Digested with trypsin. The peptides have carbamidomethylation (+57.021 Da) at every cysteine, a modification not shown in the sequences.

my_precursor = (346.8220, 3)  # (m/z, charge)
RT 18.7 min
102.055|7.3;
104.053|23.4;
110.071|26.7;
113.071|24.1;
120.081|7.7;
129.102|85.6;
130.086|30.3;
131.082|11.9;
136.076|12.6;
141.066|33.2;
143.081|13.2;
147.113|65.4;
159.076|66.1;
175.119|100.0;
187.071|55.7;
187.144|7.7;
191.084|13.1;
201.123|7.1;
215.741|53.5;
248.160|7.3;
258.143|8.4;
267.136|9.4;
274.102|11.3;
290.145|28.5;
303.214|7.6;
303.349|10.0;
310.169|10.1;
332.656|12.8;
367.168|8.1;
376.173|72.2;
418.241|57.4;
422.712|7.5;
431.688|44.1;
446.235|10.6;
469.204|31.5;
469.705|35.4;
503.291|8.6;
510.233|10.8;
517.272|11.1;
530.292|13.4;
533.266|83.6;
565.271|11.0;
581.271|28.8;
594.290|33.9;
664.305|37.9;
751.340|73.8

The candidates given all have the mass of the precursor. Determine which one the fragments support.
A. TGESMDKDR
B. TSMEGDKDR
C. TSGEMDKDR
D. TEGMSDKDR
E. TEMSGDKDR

It is A, TGESMDKDR. Ion types: b and y; matched: 11 for A, 6 for B, 8 for C, 8 for D and 6 for E.

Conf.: confident
Peaks accounted for: 175.119 is y1, 533.266 is y4, 751.340 is y6, 376.173 is y6^2, 159.076 is b2, 418.241 is y3, 187.071 is internal-GE, 431.688 is y7-H2O^2, 664.305 is y5, 469.705 is y8^2 M+1, 141.066 is b2-H2O, 469.204 is y8^2, 290.145 is y2, 104.053 is immonium M, 332.656 is y5^2, 131.082 is a2, 274.102 is internal-GES, 267.136 is y4^2, 367.168 is y6-H2O^2, 102.055 is immonium E